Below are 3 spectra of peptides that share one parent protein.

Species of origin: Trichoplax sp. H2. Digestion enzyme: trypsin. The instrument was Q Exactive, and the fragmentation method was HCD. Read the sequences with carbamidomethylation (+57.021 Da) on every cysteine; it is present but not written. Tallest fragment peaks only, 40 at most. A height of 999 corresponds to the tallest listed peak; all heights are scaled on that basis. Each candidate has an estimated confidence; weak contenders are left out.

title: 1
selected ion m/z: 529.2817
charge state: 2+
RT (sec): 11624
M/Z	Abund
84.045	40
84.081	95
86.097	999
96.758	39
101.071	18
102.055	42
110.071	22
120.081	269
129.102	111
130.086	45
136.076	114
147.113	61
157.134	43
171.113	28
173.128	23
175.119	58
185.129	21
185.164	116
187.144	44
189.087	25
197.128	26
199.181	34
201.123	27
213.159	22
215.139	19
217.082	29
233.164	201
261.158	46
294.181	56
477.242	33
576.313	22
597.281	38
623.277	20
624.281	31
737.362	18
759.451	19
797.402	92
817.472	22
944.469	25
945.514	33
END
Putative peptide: IFSLSSEFK, very high
Ions assigned:
84.045,E-18 immonium
84.081,K-17 immonium
86.097,L/I immonium
102.055,E immonium
120.081,F immonium
129.102,y1-18
130.086,y1-17
147.113,y1
173.128,int(SL-28)
189.087,int(SE-28)
201.123,int(SL)
217.082,int(SE)
233.164,a2
261.158,b2
294.181,y2
597.281,y5
797.402,y7
944.469,y8

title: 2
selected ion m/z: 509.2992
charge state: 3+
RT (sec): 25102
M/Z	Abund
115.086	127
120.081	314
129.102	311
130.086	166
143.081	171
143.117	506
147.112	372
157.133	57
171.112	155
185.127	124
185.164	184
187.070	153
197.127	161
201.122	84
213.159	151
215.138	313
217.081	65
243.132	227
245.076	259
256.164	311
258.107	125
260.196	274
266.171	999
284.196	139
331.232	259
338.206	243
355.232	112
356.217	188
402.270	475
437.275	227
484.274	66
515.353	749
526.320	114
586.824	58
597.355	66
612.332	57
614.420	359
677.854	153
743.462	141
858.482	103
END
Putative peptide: EILVAAADEVLAALK, very high
Ions assigned:
115.086,int(AA-28)
129.102,y1-18
130.086,y1-17
143.081,int(AA)
143.117,int(VA-28)
147.112,y1
157.133,int(LA-28)
171.112,int(VA)
185.127,int(LA)
185.164,int(LV-28)
187.070,int(AD)
213.159,int(LV)
215.138,a2
217.081,int(DE-28)
243.132,b2
245.076,int(DE)
256.164,int(LAA)
258.107,int(AAD)
260.196,y2
284.196,int(LVA)
331.232,y3
338.206,b3-18
355.232,int(LVAA)
356.217,b3
402.270,y4
437.275,b4-18
515.353,y5
526.320,b5
597.355,b6
614.420,y6
743.462,y7
858.482,y8

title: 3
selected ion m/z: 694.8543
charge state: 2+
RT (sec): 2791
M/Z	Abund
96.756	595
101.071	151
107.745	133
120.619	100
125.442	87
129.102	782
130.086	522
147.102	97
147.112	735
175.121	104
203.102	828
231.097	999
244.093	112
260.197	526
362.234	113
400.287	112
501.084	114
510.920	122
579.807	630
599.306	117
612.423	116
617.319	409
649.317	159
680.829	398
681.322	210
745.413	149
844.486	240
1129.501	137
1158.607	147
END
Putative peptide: TEADQVKNNELK, very high
Ions assigned:
101.071,Q immonium
129.102,y1-18
130.086,y1-17
147.112,y1
203.102,a2
231.097,b2
244.093,int(DQ)
260.197,y2
579.807,y10^2
617.319,y5
745.413,y6
844.486,y7
1129.501,b10
1158.607,y10

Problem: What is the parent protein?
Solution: U5 small nuclear ribonucleoprotein 200 kDa helicase (TRIADDRAFT_51100, B3SBW2, Trichoplax adhaerens).